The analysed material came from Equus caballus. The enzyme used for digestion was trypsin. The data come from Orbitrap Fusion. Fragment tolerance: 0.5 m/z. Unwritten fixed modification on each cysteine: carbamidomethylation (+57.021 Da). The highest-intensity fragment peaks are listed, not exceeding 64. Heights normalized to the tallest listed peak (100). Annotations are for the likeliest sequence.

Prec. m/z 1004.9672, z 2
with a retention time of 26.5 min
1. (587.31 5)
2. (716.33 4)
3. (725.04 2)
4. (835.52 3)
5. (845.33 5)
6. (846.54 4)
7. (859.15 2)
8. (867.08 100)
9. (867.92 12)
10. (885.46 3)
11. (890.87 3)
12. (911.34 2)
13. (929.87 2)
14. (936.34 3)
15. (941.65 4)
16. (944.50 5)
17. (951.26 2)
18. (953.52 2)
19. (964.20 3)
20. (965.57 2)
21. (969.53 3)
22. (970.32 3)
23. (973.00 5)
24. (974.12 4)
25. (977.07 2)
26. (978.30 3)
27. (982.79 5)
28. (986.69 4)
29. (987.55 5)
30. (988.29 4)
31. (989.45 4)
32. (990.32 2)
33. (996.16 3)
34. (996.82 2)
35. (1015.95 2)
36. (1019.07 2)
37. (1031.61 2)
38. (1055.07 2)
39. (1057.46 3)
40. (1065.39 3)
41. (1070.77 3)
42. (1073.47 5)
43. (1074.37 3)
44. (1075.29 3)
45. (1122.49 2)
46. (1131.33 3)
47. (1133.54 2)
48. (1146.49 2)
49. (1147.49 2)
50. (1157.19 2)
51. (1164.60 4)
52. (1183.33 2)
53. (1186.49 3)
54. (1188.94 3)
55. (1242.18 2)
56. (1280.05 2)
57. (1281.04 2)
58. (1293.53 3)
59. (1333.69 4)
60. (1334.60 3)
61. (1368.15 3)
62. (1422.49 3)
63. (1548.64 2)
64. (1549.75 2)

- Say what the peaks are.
  587.31 (y5), 716.33 (y6), 845.33 (y7), 867.08 (y15++), 936.34 (b8), 944.50 (y8), 1065.39 (b9), 1073.47 (y9), 1074.37 (y9 iso1), 1146.49 (b10-H2O), 1164.60 (b10), 1186.49 (y10), 1293.53 (b11), 1333.69 (y11), 1334.60 (y11 iso1), 1422.49 (b12), 1548.64 (y13), 1549.75 (y13 iso1)

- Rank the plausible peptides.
    FEPSSQM(ox)IEVEEGQNLR, probability 99%